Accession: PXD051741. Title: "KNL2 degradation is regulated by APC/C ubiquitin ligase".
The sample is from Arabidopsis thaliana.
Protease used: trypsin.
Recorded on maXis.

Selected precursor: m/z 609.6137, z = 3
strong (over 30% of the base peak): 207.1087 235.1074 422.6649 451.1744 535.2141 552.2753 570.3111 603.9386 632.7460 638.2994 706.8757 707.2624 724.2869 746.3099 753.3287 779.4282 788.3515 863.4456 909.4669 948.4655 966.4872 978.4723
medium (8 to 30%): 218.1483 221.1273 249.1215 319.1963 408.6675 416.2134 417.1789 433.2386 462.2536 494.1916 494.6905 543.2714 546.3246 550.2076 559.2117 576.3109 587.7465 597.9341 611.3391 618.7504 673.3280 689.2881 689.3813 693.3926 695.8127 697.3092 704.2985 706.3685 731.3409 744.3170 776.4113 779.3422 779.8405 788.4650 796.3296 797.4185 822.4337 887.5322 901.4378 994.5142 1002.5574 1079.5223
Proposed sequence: unidentified
Measured neutral mass: 1825.819 Da